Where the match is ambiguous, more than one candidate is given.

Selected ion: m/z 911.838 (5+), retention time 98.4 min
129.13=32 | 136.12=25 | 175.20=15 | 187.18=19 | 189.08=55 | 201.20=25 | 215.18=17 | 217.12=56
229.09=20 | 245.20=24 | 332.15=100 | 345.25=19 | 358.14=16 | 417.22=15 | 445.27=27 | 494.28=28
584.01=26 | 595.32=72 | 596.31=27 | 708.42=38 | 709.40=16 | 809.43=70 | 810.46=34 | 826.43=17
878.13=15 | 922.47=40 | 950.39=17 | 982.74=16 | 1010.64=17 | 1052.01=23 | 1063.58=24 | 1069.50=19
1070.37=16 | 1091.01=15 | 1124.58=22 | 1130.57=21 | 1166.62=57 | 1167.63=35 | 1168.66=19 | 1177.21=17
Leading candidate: SEDLLDYGPFRDVPAYSQDTFKVHYENNSPFLTITSMTR selected as M+1
How sure: 85%
Mods: none | Bonds covered: 11 of 38 | Protein: Dolichyl-diphosphooligosaccharide--protein glycosyltransferase subunit 1 (RPN1, P04843) | Taxon: Homo sapiens | Order not shown by the fragments: S1-E2, L5-N27, N28-S29, P30-F31, S36-T38
Fragment annotation: 175.20 -> y1 +R | 494.28 -> y4 +SMT | 595.32 -> y5 +T | 708.42 -> y6 +I | 809.43 -> y7 +T | 922.47 -> y8 +L | 1166.62 -> y10 +PF | 584.01 -> y10++ | 217.12 -> b2 +SE | 332.15 -> b3 +D | 445.27 -> b4 +L | 1063.58 -> b27+++ | 1130.57 -> b29+++ +NS | 189.08 -> a2 | 417.22 -> a4 | 1069.50 -> y9 or y18++ | 136.12 -> imm Y | 596.31 -> y5 M+1 | 709.40 -> y6 M+1 | 810.46 -> y7 M+1 | 1167.63 -> y10 M+1

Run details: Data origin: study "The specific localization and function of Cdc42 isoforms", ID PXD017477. The sample material stems from Homo sapiens. Experimental condition: strain: HEK; material: cell lysate; extract: GFP-Trap immunoprecipitation, on-bead trypsin/LysC digest; time: 2 days after transfection. Protease: trypsin. The peptide ions were fragmented by HCD; the mass spectrometer was Orbitrap Fusion. Low-resolution MS/MS; allow 0.5 m/z on fragment masses.